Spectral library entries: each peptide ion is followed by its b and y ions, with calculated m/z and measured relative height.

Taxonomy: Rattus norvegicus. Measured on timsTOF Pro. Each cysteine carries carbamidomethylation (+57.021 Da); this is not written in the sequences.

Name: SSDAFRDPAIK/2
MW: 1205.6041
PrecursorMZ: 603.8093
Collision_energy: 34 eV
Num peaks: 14
260.197 44 y2
290.098 22 b3
331.234 19 y3
361.135 11 b4
428.287 62 y4
664.305 22 b6
699.415 22 y6
779.332 100 b7
846.483 23 y7
876.385 22 b8
917.520 13 y8
947.422 52 b9
1032.547 13 y9
1060.506 37 b10

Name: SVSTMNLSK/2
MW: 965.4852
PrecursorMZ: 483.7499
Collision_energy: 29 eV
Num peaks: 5
347.229 11 y3
461.272 5 y4
592.312 44 y5
693.360 4 y6
780.392 100 y7

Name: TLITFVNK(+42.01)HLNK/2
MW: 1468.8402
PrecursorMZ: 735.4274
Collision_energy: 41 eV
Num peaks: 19
215.139 62 b2
261.156 33 y2
328.223 56 b3
374.240 38 y3
429.271 32 b4
511.299 51 y4
576.339 38 b5
675.408 10 b6
681.404 43 y5
795.447 100 y6
894.516 83 y7
959.556 16 b8
1041.584 59 y8
1096.615 7 b9
1142.632 94 y9
1209.699 19 b10
1255.716 13 y10
1323.742 10 b11
1368.800 12 y11

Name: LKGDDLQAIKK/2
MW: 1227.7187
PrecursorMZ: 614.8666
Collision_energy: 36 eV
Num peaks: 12
388.292 49 y3
414.235 87 b4
459.329 77 y4
529.262 24 b5
700.472 38 y6
770.404 100 b7
815.499 51 y7
841.441 61 b8
930.525 43 y8
954.525 10 b9
987.547 45 y9
1115.642 32 y10

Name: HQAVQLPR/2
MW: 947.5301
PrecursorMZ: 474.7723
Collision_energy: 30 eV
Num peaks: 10
266.125 55 b2
272.172 90 y2
385.256 34 y3
436.230 58 b4
513.314 32 y4
564.289 40 b5
612.383 55 y5
677.373 39 b6
683.420 100 y6
811.478 61 y7

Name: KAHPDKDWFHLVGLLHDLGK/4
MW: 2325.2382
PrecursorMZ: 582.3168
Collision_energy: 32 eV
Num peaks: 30
204.134 27 y2
317.218 44 y3
337.198 35 b3
341.698 48 y6 2+
396.704 33 b7 2+
432.245 27 y4
476.285 50 y9 2+
489.743 22 b8 2+
532.827 54 y10 2+
549.278 30 b5
569.304 33 y5
601.356 22 y11 2+
631.807 45 b10 2+
674.890 50 y12 2+
677.373 13 b6
682.388 26 y6
688.349 100 b11 2+
737.883 44 b12 2+
766.394 29 b13 2+
767.930 10 y13 2+
792.400 42 b7
795.472 20 y7
822.936 40 b14 2+
825.444 25 y14 2+
852.494 30 y8
879.478 32 b15 2+
951.562 39 y9
995.531 36 y17 2+
1099.579 31 y19 2+
1125.548 16 b9

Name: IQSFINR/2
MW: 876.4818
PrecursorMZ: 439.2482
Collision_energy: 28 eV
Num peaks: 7
289.162 23 y2
329.182 25 b3
402.246 30 y3
476.250 43 b4
549.314 29 y4
636.346 100 y5
764.405 88 y6

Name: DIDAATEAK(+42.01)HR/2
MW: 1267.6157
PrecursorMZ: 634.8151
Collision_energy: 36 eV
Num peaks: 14
229.118 41 b2
312.178 47 y2
344.145 83 b3
415.182 50 b4
482.283 39 y3
486.219 60 b5
553.320 37 y4
682.363 38 y5
783.411 100 y6
787.347 65 b8
854.448 78 y7
925.485 66 y8
1040.512 35 y9
1094.511 17 b10

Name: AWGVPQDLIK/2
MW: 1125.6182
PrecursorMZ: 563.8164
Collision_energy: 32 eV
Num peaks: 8
258.124 45 b2
315.145 49 b3
488.308 55 y4
616.366 10 y5
713.419 100 y6
754.352 20 b7
812.488 33 y7
869.509 53 y8

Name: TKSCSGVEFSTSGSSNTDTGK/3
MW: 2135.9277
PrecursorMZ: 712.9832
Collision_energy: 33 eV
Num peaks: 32
230.150 56 b2
405.185 43 y8 2+
420.209 16 y4
425.192 42 b8 2+
477.212 17 y10 2+
477.213 34 b4
498.726 100 b9 2+
521.257 44 y5
527.736 51 y11 2+
542.242 95 b10 2+
592.766 57 b11 2+
621.266 44 b6
635.299 45 y6
708.309 46 b14 2+
709.307 46 y14 2+
720.334 5 b7
722.332 69 y7
809.364 48 y8
849.377 45 b8
859.370 34 b17 2+
866.385 60 y9
916.884 53 b18 2+
953.417 42 y10
954.400 40 y19 2+
967.408 48 b19 2+
996.445 40 b9
1018.447 25 y20 2+
1054.465 34 y11
1083.478 33 b10
1141.497 16 y12
1184.525 43 b11
1288.565 20 y13

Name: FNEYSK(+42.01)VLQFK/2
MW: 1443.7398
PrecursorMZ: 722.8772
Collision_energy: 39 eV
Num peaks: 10
262.119 42 b2
294.181 67 y2
391.161 100 b3
535.324 37 y4
554.225 9 b4
634.392 54 y5
804.498 44 y6
891.530 55 y7
1054.593 53 y8
1183.636 27 y9